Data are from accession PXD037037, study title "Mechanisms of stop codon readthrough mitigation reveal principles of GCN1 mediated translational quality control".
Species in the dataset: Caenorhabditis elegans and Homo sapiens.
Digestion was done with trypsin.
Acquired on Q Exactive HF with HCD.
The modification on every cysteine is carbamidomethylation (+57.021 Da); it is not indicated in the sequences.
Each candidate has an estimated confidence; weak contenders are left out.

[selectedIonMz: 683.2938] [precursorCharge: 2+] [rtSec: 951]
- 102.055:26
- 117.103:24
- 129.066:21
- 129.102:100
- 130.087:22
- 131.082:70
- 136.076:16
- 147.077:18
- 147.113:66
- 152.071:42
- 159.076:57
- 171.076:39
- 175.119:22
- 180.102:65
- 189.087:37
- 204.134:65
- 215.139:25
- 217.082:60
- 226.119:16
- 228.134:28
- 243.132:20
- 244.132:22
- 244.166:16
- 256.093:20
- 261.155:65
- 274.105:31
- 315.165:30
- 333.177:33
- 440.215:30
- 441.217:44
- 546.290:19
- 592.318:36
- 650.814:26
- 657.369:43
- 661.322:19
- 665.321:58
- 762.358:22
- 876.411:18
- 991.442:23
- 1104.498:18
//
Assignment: TN(deam)GTDNTDNVEGK - firm
Modifications: deamidation on N2
Chemical formula: C52H84N16O27
Monoisotopic mass: 1364.5692 Da
Explained intensity: 42%
Stretches of unproven order: T1-N2, N9-V10
Peaks accounted for:
immonium E: 102.055
y1-H2O: 129.102
y1-NH3: 130.087
y1: 147.113
a2: 189.087
y2: 204.134
b2: 217.082
b3-H2O: 256.093
b3: 274.105
y3-H2O: 315.165
y3: 333.177
y5: 546.290
y6: 661.322
y7: 762.358
y8: 876.411
y9: 991.442